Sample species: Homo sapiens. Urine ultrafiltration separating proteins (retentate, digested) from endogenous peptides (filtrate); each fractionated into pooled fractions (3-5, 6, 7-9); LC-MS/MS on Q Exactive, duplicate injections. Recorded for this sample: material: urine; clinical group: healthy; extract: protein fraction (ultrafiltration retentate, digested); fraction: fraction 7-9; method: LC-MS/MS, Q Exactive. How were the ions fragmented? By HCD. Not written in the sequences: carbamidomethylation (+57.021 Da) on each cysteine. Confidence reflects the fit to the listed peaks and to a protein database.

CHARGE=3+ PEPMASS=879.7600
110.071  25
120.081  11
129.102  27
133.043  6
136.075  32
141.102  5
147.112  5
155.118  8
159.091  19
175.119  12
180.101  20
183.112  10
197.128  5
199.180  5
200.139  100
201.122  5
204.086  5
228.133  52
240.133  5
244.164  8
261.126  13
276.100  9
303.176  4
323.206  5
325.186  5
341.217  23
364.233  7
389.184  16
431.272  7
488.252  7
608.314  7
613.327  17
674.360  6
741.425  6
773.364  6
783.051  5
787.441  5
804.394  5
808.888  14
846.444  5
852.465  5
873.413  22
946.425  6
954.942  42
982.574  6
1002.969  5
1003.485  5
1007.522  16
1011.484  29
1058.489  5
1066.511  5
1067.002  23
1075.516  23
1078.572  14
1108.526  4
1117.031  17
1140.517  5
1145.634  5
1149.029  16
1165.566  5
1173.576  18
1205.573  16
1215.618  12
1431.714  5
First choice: NILM(+15.99)QLYEANSEHAGYLNEKQR, near certain, 99%
Elemental formula: C113H177N33O38S | Theoretical neutral mass: 2636.2653 Da | Error: -2.7 ppm | Taxon: Homo sapiens | Measured neutral mass: 2636.258 Da
Fragment assignments: 110.071 -> imm H | 136.075 -> imm Y | 175.119 -> y1 | 200.139 -> a2 | 228.133 -> b2 | 261.126 -> int(LM(+15.99)) | 276.100 -> int(M(+15.99)Q) | 303.176 -> y2 | 323.206 -> b3-H2O | 341.217 -> b3 | 389.184 -> int(LM(+15.99)Q) | 431.272 -> y3 | 488.252 -> b4 | 608.314 -> y10²⁺ | 674.360 -> y5 | 773.364 -> y13²⁺ | 787.441 -> y6 | 808.888 -> y14²⁺ | 873.413 -> y15²⁺ | 946.425 -> y16-NH3²⁺ | 954.942 -> y16²⁺ | 1002.969 -> y17-NH3²⁺ | 1003.485 -> b8-H2O | 1007.522 -> y8 | 1011.484 -> y17²⁺ | 1066.511 -> y18-H2O²⁺ | 1067.002 -> y18-NH3²⁺ | 1075.516 -> y18²⁺ | 1117.031 -> y19-CH4SO²⁺ | 1140.517 -> y19-NH3²⁺ | 1149.029 -> y19²⁺ | 1173.576 -> y20-CH4SO²⁺ | 1205.573 -> y20²⁺ | 1215.618 -> y10